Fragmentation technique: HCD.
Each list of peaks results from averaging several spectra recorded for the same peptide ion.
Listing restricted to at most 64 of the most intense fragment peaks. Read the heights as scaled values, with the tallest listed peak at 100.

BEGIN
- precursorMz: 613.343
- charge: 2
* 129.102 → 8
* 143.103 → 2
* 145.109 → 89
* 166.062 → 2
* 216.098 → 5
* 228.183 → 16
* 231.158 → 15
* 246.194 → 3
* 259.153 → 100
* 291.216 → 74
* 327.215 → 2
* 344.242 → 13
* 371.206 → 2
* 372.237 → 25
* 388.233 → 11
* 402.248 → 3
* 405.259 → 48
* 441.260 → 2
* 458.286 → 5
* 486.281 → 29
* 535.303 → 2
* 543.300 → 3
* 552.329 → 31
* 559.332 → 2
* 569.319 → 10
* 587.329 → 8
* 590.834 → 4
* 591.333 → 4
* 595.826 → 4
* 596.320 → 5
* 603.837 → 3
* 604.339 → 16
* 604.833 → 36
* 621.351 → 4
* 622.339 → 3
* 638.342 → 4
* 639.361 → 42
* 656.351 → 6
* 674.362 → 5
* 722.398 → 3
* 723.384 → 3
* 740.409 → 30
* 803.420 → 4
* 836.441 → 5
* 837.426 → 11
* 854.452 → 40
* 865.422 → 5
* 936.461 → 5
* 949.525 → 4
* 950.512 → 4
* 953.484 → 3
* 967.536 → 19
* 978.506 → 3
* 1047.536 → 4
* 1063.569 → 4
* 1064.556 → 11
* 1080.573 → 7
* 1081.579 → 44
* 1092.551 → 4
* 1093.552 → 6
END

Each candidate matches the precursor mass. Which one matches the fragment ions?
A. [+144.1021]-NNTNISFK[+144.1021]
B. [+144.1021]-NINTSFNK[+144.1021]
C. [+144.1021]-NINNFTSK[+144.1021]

B - [+144.1021]-NINTSFNK[+144.1021].

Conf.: high, 99%
Assignments:
whole tag 145.109
internal-NT 216.098
a1 231.158
b1 259.153
y1 291.216
a2 344.242
b2 372.237
y2-NH3 388.233
y2 405.259
a3 458.286
b3 486.281
y3-NH3 535.303
y3 552.329
a4 559.332
b4-H2O 569.319
b4 587.329
p-H2O++ 604.339
p-NH3++ 604.833
y4-H2O 621.351
y4-NH3 622.339
y4 639.361
b5-H2O 656.351
b5 674.362
y5-H2O 722.398
y5-NH3 723.384
y5 740.409
b6-H2O 803.420
y6-H2O 836.441
y6-NH3 837.426
y6 854.452
y7-H2O 949.525
y7-NH3 950.512
y7 967.536